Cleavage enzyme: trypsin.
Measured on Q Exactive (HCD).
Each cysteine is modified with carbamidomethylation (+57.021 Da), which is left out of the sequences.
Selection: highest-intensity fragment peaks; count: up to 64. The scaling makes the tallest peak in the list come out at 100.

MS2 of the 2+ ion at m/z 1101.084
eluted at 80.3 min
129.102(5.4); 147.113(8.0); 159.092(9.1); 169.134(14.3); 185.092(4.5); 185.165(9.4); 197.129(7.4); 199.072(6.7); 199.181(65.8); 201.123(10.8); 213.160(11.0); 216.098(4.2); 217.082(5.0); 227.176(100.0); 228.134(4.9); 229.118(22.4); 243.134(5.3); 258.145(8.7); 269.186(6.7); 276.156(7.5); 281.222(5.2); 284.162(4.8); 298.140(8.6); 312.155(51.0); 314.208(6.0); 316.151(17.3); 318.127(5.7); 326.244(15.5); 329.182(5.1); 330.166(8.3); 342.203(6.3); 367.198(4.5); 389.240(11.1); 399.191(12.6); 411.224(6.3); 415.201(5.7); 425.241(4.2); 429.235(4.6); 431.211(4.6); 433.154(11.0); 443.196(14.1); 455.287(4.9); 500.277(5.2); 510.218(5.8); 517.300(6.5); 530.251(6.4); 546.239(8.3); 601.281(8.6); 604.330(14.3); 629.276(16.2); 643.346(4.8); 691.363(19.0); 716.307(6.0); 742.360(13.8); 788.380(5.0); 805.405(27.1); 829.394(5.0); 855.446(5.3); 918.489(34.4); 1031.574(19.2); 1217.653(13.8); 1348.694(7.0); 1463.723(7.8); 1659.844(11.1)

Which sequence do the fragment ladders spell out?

The neutral mass of the precursor (m/z 1101.084, 2+) is 2200.153 Da.

Reading the y ions from the C-terminus, with water plus a proton (19.018) as the start:
y1 147.113: +128.095 = K
y2 276.156: +129.043 = E
y3 389.240: +113.084 = L/I
y4 517.300: +128.060 = Q
y5 604.330: +87.030 = S
y6 691.363: +87.033 = S
y7 805.405: +114.042 = N
y8 918.489: +113.084 = L/I
y9 1031.574: +113.085 = L/I
y10 1217.653: +186.079 = W
y11 1348.694: +131.041 = M
y12 1463.723: +115.029 = D
y14 1659.844: +196.121 = a gap that fits P + V (order open)
From the end of the y ladder to the whole peptide (MH+): 541.32 = a gap of unknown composition

b series, read from the N-terminus, beginning at a proton (1.007):
b2 227.176: +226.169 = a gap consistent with L/I + L/I
b3 326.244: +99.068 = V
b4 455.287: +129.043 = E

From b 455.287, y 1659.844 and the neutral mass: 87.04 = S

Partial sequence: <226.169>VES<196.121>DMWLLNSSQLEK. Mass does not tell L from I, so L stands for either.

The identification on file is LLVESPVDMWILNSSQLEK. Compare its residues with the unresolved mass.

- LL: calculated 226.168, observed 226.169
- PV: calculated 196.121, observed 196.121
Its calculated mass is 2200.145 Da, and the precursor gives 2200.153.

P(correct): 0.99
Annotated peaks:
  129.10 y1-H2O
  147.11 y1
  159.09 imm W
  169.13 internal PV-CO
  185.09 internal SP
  185.17 internal LV-CO
  197.13 internal PV
  199.07 internal ES-H2O
  199.18 a2
  201.12 internal VE-CO
  213.16 internal LV
  216.10 internal SQ
  217.08 internal ES
  227.18 b2
  228.13 internal LN
  229.12 internal VE
  243.13 internal LE
  258.15 y2-H2O
  276.16 y2
  284.16 internal SPV
  298.14 internal VES-H2O
  312.16 internal PVD
  316.15 internal VES
  318.13 internal MW
  326.24 b3
  329.18 internal SQL
  342.20 internal LVE
  389.24 y3
  399.19 internal SPVD
  429.24 internal LVES
  431.21 internal MWI
  433.15 internal DMW
  443.20 internal PVDM
  455.29 b4
  500.28 y4-NH3
  517.30 y4
  546.24 internal DMWI
  604.33 y5
  629.28 internal PVDMW
  691.36 y6
  742.36 internal PVDMWI
  788.38 y7-NH3
  805.41 y7
  918.49 y8
  1031.57 y9
  1217.65 y10
  1348.69 y11
  1463.72 y12
  1659.84 y14